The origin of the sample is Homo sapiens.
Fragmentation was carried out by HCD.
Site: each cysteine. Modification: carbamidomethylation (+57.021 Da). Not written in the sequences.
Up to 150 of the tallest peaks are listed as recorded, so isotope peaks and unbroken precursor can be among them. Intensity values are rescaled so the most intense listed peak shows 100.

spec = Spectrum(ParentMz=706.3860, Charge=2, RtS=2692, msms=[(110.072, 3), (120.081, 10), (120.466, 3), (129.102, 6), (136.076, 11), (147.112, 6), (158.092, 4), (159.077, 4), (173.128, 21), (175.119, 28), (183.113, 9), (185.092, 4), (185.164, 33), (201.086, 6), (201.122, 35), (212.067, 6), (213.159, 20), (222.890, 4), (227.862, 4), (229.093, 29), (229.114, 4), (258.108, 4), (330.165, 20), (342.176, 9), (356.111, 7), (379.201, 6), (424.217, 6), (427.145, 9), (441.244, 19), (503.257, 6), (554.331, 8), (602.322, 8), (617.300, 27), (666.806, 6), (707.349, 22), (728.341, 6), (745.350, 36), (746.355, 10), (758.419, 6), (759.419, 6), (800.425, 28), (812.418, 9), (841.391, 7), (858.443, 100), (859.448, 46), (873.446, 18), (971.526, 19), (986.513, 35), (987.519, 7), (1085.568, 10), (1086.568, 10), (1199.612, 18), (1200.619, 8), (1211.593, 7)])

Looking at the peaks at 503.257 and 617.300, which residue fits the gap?
The residue matching the gap of 114.043 is asparagine (N), residue mass 114.043.

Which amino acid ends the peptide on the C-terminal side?
Arginine (R)

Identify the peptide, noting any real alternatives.
LVNNILQNAQER (prob. 99%)

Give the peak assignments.
ion	m/z
y1	175.12
y4	503.26
y5	617.30
y7	858.44
y8	971.53
y9	1085.57
y10	1199.61
b2	213.16
b4	441.24
b5	554.33
y1-NH3	158.09
b4-NH3	424.22
a2	185.16
internal-NN	229.09
internal-QE	258.11
internal-NNI	342.18
y7+i	859.45
y9+i	1086.57
y10+i	1200.62

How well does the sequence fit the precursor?
m/z calculated: 706.3862. Resulting error: -0.3 ppm.

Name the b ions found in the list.
b2, b4 and b5.

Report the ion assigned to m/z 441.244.
The annotation at m/z 441.244 is b4, which stands for the first 4 residues (LVNN), charge 1+.